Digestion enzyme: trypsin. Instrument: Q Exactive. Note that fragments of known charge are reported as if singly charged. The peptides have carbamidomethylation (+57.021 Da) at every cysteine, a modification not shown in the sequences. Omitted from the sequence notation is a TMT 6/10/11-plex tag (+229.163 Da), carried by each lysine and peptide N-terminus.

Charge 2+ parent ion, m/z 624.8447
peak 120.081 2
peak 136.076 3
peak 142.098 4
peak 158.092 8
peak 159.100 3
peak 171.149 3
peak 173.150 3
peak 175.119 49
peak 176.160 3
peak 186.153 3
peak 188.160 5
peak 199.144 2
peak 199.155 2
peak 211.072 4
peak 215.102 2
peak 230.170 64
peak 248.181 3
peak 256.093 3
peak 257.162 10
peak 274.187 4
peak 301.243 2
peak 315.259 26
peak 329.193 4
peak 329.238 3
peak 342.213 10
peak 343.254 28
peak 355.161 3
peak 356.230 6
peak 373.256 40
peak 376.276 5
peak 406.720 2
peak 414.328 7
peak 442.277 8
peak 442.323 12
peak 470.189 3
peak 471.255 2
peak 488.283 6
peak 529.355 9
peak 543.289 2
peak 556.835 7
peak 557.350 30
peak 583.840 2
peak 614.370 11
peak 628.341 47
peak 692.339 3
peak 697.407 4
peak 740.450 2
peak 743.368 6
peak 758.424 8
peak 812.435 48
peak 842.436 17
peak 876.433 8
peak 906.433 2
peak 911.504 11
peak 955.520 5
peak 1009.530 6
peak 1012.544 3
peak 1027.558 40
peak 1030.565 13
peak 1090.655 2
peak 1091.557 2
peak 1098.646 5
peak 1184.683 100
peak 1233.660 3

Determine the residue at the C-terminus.
Arginine (R).

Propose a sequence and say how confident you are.
IVDGM(ox)DVVR
Conf.: 99%

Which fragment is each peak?
158.092  y1-NH3
175.119  y1
230.170  tag ion
257.162  y2-NH3
274.187  y2
315.259  a1
343.254  b1
356.230  y3-NH3
373.256  y3
414.328  a2
442.323  b2
471.255  y4-NH3
488.283  y4
529.355  a3
557.350  b3
614.370  b4
628.341  y6-CH4SO
692.339  y6
697.407  b5-CH4SO
743.368  y7-CH4SO
812.435  b6-CH4SO
842.436  y8-CH4SO
876.433  b6
906.433  y8
911.504  b7-CH4SO